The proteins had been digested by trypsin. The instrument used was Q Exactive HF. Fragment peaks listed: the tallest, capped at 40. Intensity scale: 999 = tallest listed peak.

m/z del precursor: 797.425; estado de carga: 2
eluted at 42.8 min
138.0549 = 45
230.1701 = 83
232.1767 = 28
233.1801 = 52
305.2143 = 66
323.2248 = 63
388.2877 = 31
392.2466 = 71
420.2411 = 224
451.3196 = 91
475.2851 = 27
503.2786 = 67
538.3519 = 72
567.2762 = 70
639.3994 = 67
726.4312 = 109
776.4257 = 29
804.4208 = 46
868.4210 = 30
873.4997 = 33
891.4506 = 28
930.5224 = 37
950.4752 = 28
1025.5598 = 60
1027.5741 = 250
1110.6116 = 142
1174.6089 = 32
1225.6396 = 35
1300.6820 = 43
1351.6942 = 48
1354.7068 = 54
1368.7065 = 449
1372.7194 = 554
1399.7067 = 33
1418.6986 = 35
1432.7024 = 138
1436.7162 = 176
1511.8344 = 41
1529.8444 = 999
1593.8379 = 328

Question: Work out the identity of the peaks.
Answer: tag ion = 305.2143, a1 = 392.2466, b1 = 420.2411, y1 = 451.3196, b2-64 = 503.2786, y2 = 538.3519, b2 = 567.2762, y3 = 639.3994, y4 = 726.4312, b5-64 = 804.4208, b5 = 868.4210, y5 = 873.4997, b6-64 = 891.4506, y6 = 930.5224, y7 = 1027.5741, y8-64 = 1110.6116, y8 = 1174.6089, precursor = 1593.8379

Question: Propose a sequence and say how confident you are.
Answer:
  (tmtpro)-DM(ox)PGFSTSK(tmtpro), probability 0.99

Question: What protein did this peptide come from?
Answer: Isovaleryl-CoA dehydrogenase, mitochondrial (Ivd, P12007), residues 231 to 239.

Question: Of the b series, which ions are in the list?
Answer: b1, b2 and b5.

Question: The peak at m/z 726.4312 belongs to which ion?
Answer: The signal at m/z 726.4312 is annotated y4: the last 4 residues (STSK), charge 1+.

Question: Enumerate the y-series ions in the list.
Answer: y1, y2, y3, y4, y5, y6, y7 and y8.